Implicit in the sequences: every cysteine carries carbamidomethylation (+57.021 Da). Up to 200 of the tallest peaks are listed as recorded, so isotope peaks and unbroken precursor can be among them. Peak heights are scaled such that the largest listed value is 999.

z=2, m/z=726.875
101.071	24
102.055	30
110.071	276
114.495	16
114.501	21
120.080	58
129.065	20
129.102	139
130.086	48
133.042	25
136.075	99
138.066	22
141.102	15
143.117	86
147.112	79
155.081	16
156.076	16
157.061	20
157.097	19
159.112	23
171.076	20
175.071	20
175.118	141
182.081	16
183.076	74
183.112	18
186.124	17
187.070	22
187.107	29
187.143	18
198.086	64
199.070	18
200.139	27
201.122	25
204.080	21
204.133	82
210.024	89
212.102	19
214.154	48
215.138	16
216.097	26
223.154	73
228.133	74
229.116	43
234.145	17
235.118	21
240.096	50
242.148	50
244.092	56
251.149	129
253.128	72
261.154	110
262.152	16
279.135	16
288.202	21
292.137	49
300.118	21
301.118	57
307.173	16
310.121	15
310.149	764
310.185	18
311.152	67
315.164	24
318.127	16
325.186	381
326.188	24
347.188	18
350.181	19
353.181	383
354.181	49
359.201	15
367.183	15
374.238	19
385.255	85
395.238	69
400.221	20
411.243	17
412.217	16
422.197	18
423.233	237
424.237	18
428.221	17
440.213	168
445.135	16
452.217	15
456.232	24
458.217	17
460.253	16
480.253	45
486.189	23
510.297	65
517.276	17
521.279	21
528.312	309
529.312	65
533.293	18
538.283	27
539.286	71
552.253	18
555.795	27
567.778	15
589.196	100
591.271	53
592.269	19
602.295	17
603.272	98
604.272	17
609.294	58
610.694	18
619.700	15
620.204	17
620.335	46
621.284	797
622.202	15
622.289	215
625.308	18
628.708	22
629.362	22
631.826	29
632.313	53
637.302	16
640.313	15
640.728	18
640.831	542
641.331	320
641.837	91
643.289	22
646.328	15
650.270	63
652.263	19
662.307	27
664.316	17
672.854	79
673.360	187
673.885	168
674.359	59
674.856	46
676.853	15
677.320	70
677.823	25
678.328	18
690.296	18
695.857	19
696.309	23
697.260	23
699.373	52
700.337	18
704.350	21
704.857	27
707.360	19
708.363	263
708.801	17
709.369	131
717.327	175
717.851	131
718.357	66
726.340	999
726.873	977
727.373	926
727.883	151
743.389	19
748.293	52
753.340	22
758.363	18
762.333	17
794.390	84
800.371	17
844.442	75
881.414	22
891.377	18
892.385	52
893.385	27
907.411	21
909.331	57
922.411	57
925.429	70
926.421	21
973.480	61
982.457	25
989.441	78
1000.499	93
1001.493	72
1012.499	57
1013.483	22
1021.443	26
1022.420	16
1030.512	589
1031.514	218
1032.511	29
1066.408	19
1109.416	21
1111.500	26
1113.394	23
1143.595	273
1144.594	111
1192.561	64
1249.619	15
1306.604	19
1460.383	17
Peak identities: 147.11: y_1, 204.13: y_2, 261.15: y_3, 374.24: y_4, 528.31: y_6, 629.36: y_7, 844.44: y_9, 973.48: y_10, 1030.51: y_11, 1143.60: y_12, 640.83: y_13++, 310.15: b_3, 423.23: b_4, 480.25: b_5, 609.29: b_6, 925.43: b_9, 1249.62: b_13, 625.31: b_13++, 129.10: y_1-H2O, 130.09: y_1-NH3, 186.12: y_2-H2O, 187.11: y_2-NH3, 1012.50: y_11-H2O, 1013.48: y_11-NH3, 631.83: y_13-H2O++, 632.31: y_13-NH3++, 155.08: b_2-H2O, 292.14: b_3-H2O, 395.24: a_4, 726.87: precursor++, 228.13: internal GLG, 325.19: internal PGLG, 102.06: immonium E, 110.07: immonium H, 311.15: b_3 isotope, 326.19: internal PGLG isotope, 424.24: b_4 isotope, 529.31: y_6 isotope, 641.33: y_13++ isotope, 641.84: y_13++ 2nd isotope, 727.37: precursor++ isotope, 1031.51: y_11 isotope, 1032.51: y_11 2nd isotope, 1144.59: y_12 isotope
ID: TAHIGETNTPGLGGK 99%
PTMs: none; Molecular formula: C61H101N19O22; Monoisotopic mass: 1451.7369 Da; Intensity explained: 47%; Bond coverage: 11 of 14; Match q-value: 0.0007; Measured neutral mass: 1451.735 Da

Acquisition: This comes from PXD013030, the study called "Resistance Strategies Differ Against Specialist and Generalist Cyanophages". Sample details: organism: Synechococcus; treatment: cyanophage infection. The proteins underwent trypsin digestion. Mass spectrometer: Q Exactive. Fragmentation method: HCD.